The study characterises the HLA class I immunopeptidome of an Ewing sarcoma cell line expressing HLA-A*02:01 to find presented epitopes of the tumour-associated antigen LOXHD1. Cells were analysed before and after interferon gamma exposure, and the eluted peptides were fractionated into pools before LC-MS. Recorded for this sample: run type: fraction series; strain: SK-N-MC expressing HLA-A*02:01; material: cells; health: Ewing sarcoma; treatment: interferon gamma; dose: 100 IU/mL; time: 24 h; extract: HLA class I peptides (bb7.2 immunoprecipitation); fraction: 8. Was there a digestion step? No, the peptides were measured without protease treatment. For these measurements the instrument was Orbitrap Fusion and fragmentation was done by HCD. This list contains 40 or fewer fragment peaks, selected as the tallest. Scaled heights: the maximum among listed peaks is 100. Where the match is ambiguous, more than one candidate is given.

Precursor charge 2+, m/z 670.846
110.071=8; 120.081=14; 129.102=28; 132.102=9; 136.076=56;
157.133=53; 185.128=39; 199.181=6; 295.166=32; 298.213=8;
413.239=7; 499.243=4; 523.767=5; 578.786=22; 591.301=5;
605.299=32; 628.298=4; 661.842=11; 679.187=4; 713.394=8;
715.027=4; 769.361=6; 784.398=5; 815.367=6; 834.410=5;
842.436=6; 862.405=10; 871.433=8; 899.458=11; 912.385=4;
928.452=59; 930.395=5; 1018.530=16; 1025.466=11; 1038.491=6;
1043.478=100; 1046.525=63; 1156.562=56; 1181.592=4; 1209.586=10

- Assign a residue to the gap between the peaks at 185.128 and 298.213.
  Observed difference: 113.085. Matching residue: leucine or isoleucine (L/I). Residue mass: 113.084.

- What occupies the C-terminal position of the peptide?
  The residue is leucine or isoleucine (L/I).

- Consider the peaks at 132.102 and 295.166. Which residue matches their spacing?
  The spacing of 163.064 matches tyrosine (Y), whose residue mass is 163.063.

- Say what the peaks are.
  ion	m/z
y1	132.10
y2	295.17
y5	628.30
y6	784.40
y7	871.43
y8	928.45
y9	1043.48
y10	1156.56
y10 2+	578.79
b2	185.13
b3	298.21
b4	413.24
b7	713.39
b8	842.44
b9	899.46
b10	1046.53
b10 2+	523.77
b11	1209.59
b11 2+	605.30
y9-H2O	1025.47
a2	157.13
a10	1018.53
a11	1181.59
precursor-H2O 2+	661.84
imm. F	120.08
imm. Y	136.08

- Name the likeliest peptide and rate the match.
  ALIDGSREGFYL
Conf.: high
Other contenders: none

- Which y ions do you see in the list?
  y1, y2, y5, y6, y7, y8, y9 and y10.

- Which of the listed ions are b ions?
  b2, b3, b4, b7, b8, b9, b10 and b11.